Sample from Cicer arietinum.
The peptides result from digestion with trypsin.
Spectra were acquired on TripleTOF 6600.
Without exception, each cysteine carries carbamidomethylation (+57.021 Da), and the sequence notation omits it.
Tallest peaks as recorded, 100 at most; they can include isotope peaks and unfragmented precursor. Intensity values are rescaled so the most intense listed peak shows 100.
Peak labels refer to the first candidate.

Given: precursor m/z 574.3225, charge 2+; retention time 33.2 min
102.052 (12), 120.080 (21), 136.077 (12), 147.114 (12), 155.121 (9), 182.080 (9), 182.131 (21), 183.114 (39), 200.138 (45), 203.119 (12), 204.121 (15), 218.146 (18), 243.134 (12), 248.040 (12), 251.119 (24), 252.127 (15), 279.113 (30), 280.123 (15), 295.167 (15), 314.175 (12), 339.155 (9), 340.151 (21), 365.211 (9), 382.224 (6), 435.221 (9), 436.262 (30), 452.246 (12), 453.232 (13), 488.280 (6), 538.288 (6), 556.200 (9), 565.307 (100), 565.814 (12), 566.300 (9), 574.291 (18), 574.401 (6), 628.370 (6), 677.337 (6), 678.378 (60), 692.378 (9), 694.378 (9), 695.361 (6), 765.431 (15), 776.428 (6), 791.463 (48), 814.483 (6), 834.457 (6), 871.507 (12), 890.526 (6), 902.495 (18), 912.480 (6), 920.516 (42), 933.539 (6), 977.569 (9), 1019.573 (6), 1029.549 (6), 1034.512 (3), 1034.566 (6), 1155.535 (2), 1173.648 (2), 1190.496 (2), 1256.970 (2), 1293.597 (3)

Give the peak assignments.
  147.11 y1
  218.15 y2
  436.26 y4
  565.31 y5
  678.38 y6
  791.46 y7
  920.52 y8
  1019.57 y9
  902.50 y8-H2O
  340.15 b3-NH3
  452.25 b4-H2O
  453.23 b4-NH3
  694.38 b6-H2O
  695.36 b6-NH3
  765.43 b7-H2O
  912.48 b8-H2O
  200.14 a2
  243.13 int. EL
  120.08 imm F

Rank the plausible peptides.
QVELLEAFAK
Chance of being right: 0.99